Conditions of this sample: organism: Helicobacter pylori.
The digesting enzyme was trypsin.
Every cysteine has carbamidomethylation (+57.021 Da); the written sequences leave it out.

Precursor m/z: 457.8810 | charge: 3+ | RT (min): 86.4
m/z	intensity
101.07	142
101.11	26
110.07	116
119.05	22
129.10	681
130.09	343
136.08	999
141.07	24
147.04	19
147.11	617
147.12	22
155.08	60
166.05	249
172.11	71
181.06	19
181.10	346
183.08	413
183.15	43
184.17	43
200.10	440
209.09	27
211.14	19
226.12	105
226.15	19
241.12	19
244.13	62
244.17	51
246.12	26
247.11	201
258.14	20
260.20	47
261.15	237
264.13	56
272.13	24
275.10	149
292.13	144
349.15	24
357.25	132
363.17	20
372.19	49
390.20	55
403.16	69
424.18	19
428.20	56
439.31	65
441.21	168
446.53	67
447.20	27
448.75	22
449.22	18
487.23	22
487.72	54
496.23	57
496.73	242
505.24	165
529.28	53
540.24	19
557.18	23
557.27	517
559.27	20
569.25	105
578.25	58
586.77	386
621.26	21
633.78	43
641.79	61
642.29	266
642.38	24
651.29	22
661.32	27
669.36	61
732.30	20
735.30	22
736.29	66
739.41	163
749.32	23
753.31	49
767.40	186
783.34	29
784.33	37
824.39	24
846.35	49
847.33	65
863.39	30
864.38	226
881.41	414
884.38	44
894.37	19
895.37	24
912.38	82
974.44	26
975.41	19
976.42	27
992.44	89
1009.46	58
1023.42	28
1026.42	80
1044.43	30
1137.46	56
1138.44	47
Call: AQYQGYRDENK
Estimated confidence: confident, 99%
Modifications: none | Precursor mass error: -0.2 ppm | Matched intensity: 60% | Bond coverage: 8 of 10 | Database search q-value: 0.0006 | Protein: Glucose-6-phosphate 1-dehydrogenase (zwf, P56110) | Location: 268-278 | Observed mass: 1370.621 Da
Identified fragments:
imm(Q) 101.07
imm(K) 101.11
y1-H2O 129.10
y1-NH3 130.09
imm(Y) 136.08
y1 147.11
a2 172.11
b2-NH3 183.08
b2 200.10
y2-NH3 244.13
y2 261.15
internal QY-CO 264.13
internal QY 292.13
internal YQG 349.15
b3 363.17
y3-H2O 372.19
y3 390.20
y7²⁺ 441.21
y8-H2O²⁺ 496.23
y8-NH3²⁺ 496.73
y8²⁺ 505.24
y9-NH3²⁺ 578.25
y9²⁺ 586.77
y10-H2O²⁺ 641.79
y10-NH3²⁺ 642.29
y5 661.32
y6 824.39
y7-NH3 864.38
y7 881.41
y8-NH3 992.44
Probable second peptide in the scan: RDVGEPLK, charge 2, m/z 457.26; its peaks: y2 260.20, b2 272.13, y3 357.25, b5 557.27, y6 642.38, b7 767.40